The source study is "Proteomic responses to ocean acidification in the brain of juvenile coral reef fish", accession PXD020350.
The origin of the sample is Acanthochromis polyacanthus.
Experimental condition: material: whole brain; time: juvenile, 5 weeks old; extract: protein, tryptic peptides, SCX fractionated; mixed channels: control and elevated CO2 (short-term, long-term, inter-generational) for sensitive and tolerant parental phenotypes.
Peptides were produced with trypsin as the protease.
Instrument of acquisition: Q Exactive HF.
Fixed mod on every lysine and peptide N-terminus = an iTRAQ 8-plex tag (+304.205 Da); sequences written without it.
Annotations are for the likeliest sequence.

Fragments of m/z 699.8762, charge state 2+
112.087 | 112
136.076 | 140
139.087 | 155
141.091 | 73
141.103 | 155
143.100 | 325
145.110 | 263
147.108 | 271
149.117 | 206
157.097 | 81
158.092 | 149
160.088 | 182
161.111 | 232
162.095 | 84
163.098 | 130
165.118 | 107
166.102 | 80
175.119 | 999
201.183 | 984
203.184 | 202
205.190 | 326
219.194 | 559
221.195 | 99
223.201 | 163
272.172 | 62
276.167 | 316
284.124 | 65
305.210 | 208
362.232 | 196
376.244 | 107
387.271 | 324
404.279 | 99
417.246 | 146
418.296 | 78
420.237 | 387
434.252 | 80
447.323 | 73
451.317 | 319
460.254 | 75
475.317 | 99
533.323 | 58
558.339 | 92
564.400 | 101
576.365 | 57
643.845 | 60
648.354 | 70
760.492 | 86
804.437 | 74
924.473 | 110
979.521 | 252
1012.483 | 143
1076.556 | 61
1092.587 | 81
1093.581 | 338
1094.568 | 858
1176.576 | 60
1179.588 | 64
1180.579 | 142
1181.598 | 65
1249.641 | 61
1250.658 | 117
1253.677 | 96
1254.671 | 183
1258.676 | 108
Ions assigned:
- imm. R-17, 112.087
- y1-17, 158.092
- y1, 175.119
- tag ion, 305.210
- y3, 387.271
- b1, 420.237
- y9, 979.521
- b7, 1012.483
Assignment: DTTFAGDLVR (prob. 0.90)
Elemental formula: C54[13C]7H99N16[15N]O20; Mass error: -5.6 ppm; Matched intensity: 21%; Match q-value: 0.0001; Precursor neutral mass: 1397.738 Da; Residues the ladder does not order: T2-D7, L8-V9